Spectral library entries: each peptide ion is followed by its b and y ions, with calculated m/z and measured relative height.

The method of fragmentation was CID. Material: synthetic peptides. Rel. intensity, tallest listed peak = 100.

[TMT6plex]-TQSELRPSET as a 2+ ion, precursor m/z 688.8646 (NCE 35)
249.1081:2 (y2)
331.2179:15 (b1)
416.2140:2 (y7++)
433.1929:19 (y4)
459.2765:21 (b2)
472.7718:57 (b6++)
521.2982:5 (b7++)
523.7593:13 (y9++)
546.3085:14 (b3)
564.8141:10 (b8++)
589.2940:9 (y5)
629.3354:95 (b9++)
675.3511:100 (b4)
702.3781:81 (y6)
788.4351:20 (b5)
831.4207:7 (y7)
918.4527:15 (y8)
944.5363:15 (b6)
1046.5112:17 (y9)
1128.6211:1 (b8)

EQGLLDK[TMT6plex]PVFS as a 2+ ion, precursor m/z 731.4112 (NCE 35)
253.1183:15 (y2)
258.1085:2 (b2)
315.1299:4 (b3)
428.2140:5 (b4)
449.2395:84 (y4)
507.2951:7 (b7++)
517.8078:3 (y7++)
541.2980:10 (b5)
555.8215:13 (b8++)
574.3499:2 (y8++)
602.8606:15 (y9++)
605.3557:34 (b9++)
656.3250:13 (b6)
666.8899:3 (y10++)
678.8899:76 (b10++)
806.4974:37 (y5)
921.5243:70 (y6)
1013.5829:100 (b7)
1034.6084:45 (y7)
1147.6924:2 (y8)
1204.7139:13 (y9)
1209.7041:3 (b9)

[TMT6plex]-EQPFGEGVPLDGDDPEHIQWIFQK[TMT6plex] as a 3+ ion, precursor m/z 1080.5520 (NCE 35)
359.2128:6 (b1)
376.2757:15 (y1)
487.2714:18 (b2)
504.3343:16 (y2)
584.3242:2 (b3)
651.4027:60 (y3)
664.8875:22 (y8++)
729.4088:2 (y9++)
731.3926:7 (b4)
764.4868:42 (y4)
777.9351:100 (y10++)
788.4140:4 (b5)
835.4486:35 (y11++)
892.9621:3 (y12++)
917.4566:21 (b6)
921.4728:36 (y13++)
950.5661:47 (y5)
974.4781:33 (b7)
978.9863:5 (y14++)
1024.9736:42 (b17++)
1035.5283:3 (y15++)
1073.5465:4 (b8)
1084.0547:1 (y16++)
1133.5889:3 (y17++)
1145.5449:36 (b19++)
1162.0996:18 (y18++)
1170.5992:1 (b9)
1191.7087:38 (y7)
1226.6210:2 (y19++)
1238.5846:24 (b20++)
1255.1317:5 (y20++)
1283.6833:6 (b10)
1295.1266:24 (b21++)
1328.7677:9 (y8)
1368.6608:13 (b22++)
1377.1923:21 (y22++)
1398.7102:61 (b11)
1432.6901:22 (b23++)
1441.2216:3 (y23++)
1455.7317:1 (b12)
1457.8103:2 (y9)
1554.8630:11 (y10)
1570.7587:28 (b13)
1669.8900:3 (y11)
1685.7856:65 (b14)
1841.9384:3 (y13)
1911.8810:9 (b16)

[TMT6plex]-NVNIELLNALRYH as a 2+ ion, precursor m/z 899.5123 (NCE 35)
319.1401:4 (y2)
344.2131:19 (b1)
443.2816:15 (b2)
475.2412:6 (y3)
557.3245:26 (b3)
564.8116:5 (y9++)
588.3253:7 (y4)
621.3537:2 (y10++)
659.3624:6 (y5)
670.4086:21 (b4)
678.3751:4 (y11++)
727.9094:5 (y12++)
740.4459:89 (b11++)
773.4053:31 (y6)
799.4511:59 (b5)
821.9775:100 (b12++)
886.4894:17 (y7)
912.5352:27 (b6)
999.5734:27 (y8)
1025.6193:20 (b7)
1128.6160:26 (y9)
1139.6622:15 (b8)
1210.6993:14 (b9)
1241.7001:11 (y10)
1323.7833:10 (b10)
1355.7430:21 (y11)
1454.8114:14 (y12)
1479.8845:5 (b11)
1642.9478:20 (b12)

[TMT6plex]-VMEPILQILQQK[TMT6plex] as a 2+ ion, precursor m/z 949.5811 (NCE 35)
329.2386:23 (b1)
376.2757:15 (y1)
460.2791:28 (b2)
504.3343:17 (y2)
589.3217:77 (b3)
632.3929:22 (y3)
655.4239:2 (y9++)
686.3745:11 (b4)
745.4769:33 (y4)
799.4586:26 (b5)
858.5610:23 (y5)
912.5426:22 (b6)
986.6196:23 (y6)
1040.6012:29 (b7)
1099.7036:26 (y7)
1153.6852:25 (b8)
1212.7877:4 (y8)
1266.7693:17 (b9)
1309.8405:100 (y9)
1394.8279:11 (b10)
1438.8831:14 (y10)
1522.8865:6 (b11)
1569.9236:25 (y11)

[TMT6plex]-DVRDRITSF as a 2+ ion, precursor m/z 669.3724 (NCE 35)
345.1971:25 (b1)
436.2510:4 (b5++)
444.2656:1 (b2)
492.7930:1 (b6++)
497.2774:100 (y8++)
543.3169:3 (b7++)
586.8329:26 (b8++)
600.3667:3 (b3)
623.3511:30 (y5)
715.3936:21 (b4)
738.3781:6 (y6)
993.5476:18 (y8)

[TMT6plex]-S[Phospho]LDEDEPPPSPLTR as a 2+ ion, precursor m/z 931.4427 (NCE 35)
384.2242:2 (y7++)
397.1686:2 (b1)
486.3035:10 (y4)
510.2526:1 (b2)
554.7853:2 (y10++)
573.3355:3 (y5)
619.3066:2 (y11++)
625.2796:10 (b3)
670.3882:5 (y6)
733.3621:3 (y13++)
754.3221:4 (b4)
767.4410:11 (y7)
864.4938:100 (y8)
869.3491:37 (b5)
993.5364:40 (y9)
998.3917:37 (b6)
1095.4445:4 (b7)
1108.5634:6 (y10)
1192.4972:3 (b8)
1237.6060:15 (y11)
1289.5500:9 (b9)
1352.6328:3 (y12)
1376.5820:8 (b10)
1465.7169:5 (y13)
1687.7665:2 (b13)

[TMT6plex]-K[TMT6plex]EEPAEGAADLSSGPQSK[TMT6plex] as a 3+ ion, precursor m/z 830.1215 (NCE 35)
344.7132:5 (y4++)
358.7390:2 (b2++)
373.2239:2 (y5++)
376.2757:8 (y1)
416.7399:1 (y6++)
423.2603:6 (b3++)
460.2560:2 (y7++)
463.3078:10 (y2)
471.7867:3 (b4++)
507.3052:4 (b5++)
516.7980:2 (y8++)
571.8265:16 (b6++)
574.3115:2 (y9++)
587.4281:3 (b1)
591.3663:4 (y3)
600.3373:10 (b7++)
609.8300:1 (y10++)
635.8558:19 (b8++)
645.3486:1 (y11++)
671.3744:15 (b9++)
673.8593:2 (y12++)
688.4191:29 (y4)
716.4707:3 (b2)
728.8878:100 (b10++)
738.3806:1 (y13++)
745.4406:33 (y5)
773.8992:1 (y14++)
785.4299:68 (b11++)
832.4726:1 (y6)
845.5133:6 (b3)
872.4619:13 (b13++)
900.9727:28 (b14++)
919.5046:30 (y7)
1013.6031:8 (b5)
1032.5887:14 (y8)
1057.0443:6 (b17++)
1142.6458:4 (b6)
1147.6156:8 (y9)
1199.6672:2 (b7)
1218.6527:5 (y10)
1270.7043:3 (b8)
1341.7415:3 (b9)
1346.7113:4 (y12)
1456.7684:3 (b10)
1569.8524:2 (b11)
1643.8438:2 (y15)
1656.8845:1 (b12)
1800.9380:1 (b14)